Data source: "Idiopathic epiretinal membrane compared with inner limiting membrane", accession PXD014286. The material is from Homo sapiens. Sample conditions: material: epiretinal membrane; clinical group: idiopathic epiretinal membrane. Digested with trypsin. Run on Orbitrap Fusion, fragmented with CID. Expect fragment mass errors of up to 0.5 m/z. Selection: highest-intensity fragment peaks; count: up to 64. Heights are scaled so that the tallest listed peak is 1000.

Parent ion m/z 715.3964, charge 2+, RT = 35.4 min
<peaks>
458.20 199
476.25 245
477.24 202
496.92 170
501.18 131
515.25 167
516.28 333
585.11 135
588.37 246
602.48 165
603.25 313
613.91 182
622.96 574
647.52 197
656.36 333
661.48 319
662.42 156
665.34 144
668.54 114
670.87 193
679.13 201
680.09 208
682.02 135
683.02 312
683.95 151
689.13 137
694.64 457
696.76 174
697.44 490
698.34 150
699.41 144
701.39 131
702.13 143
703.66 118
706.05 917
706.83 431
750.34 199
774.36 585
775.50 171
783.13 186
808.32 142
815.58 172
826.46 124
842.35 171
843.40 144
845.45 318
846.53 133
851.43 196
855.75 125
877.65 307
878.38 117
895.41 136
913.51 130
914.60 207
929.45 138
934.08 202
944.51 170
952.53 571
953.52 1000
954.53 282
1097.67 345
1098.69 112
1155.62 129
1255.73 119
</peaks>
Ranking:
1. LLC[Carbamidomethyl]VVAGESVNIR 0.99
Elemental formula: C61H108N18O19S | Precursor mass error: +1.7 ppm | Cleavages seen: 7 of 12 | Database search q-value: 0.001 | Species: Homo sapiens | Order not fixed by the main ion series: C3-V4, G7-E8, V10-I12
Peak labels:
- y4, 501.18
- y5, 588.37
- y7, 774.36
- y8, 845.45
- y9, 944.51
- y11²⁺, 602.48
- b6, 656.36
- b8, 842.35
- b9, 929.45
- b12, 1255.73
- a4, 458.20
- parent-H2O²⁺, 706.05
- y7+i, 775.50
- y8+i, 846.53